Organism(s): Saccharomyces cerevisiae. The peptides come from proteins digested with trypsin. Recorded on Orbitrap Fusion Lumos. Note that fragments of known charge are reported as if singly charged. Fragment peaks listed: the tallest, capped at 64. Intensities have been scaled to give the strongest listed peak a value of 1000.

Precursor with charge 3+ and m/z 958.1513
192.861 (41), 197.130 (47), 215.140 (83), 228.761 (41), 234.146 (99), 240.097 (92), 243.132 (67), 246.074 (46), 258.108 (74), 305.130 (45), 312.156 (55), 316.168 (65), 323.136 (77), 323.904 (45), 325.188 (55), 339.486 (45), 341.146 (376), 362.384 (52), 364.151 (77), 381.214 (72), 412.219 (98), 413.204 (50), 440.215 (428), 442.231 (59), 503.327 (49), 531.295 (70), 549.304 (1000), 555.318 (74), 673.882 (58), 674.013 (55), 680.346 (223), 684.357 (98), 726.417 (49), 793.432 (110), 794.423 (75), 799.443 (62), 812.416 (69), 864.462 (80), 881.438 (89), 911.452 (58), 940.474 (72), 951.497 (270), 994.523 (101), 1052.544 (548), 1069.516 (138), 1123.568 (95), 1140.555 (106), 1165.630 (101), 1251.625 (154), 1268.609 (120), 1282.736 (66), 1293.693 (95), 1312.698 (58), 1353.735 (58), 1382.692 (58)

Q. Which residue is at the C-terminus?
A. Lysine, symbol K.

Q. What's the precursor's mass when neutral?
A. M = (m/z − 1.00728) × 3 = 2871.432 Da.

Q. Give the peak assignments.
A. 197.130 internal VP, 215.140 internal IT, 234.146 y2, 240.097 internal EQ-H2O, 243.132 internal LE, 258.108 internal EQ, 316.168 internal ALM, 323.136 b3-H2O, 325.188 internal PQV, 341.146 b3, 381.214 y3, 412.219 a4, 440.215 b4, 442.231 internal EAQI, 531.295 y5-H2O, 549.304 y5, 555.318 internal PGSSIL, 680.346 y6, 793.432 y7, 864.462 y8, 881.438 b9, 951.497 y9, 994.523 b10, 1052.544 y10, 1123.568 b11, 1165.630 y11, 1251.625 b12, 1293.693 y12

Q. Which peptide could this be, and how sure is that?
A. DPQVPGSSILEQQEAQITSALMPAFSK (confidence 99%)

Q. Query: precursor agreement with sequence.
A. With a calculated m/z of 958.1514, the error comes to -0.1 ppm.

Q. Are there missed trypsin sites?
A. Zero.

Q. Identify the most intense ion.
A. Ion: y5. m/z: 549.304. Corresponds to the last 5 residues (PAFSK), charge 1+.

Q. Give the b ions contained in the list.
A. b3, b4, b9, b10, b11 and b12.